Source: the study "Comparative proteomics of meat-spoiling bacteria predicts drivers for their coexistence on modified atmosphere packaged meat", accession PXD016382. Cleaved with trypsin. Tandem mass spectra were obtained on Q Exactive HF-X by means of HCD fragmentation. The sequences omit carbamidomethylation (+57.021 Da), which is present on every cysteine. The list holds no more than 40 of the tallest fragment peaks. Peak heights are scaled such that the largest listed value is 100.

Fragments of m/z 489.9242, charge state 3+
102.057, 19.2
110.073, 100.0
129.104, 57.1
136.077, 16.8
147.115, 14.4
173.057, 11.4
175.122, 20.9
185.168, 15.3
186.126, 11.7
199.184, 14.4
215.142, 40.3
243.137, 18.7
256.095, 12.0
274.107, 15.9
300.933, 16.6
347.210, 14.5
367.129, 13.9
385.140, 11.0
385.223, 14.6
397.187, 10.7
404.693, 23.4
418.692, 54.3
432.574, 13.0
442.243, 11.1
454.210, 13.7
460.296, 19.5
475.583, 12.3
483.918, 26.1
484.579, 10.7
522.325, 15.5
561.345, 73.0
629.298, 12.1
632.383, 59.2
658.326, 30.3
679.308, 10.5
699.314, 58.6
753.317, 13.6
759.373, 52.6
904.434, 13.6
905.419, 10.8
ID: [Carbamyl]-EGRPSEHATLTAR - moderate, 65%; other - very low, 35%
Fragment annotation: imm H = 110.073, y5 = 561.345, y6 = 632.383, b6 = 699.314, b7^2+ = 418.692, internal TL = 215.142, p-H2O^3+ = 483.918, y1 = 175.122, y4 = 460.296, imm E = 102.057, y7^2+ = 385.223, y3 = 347.210, b8^2+ = 454.210, y12^3+ = 432.574, b1 = 173.057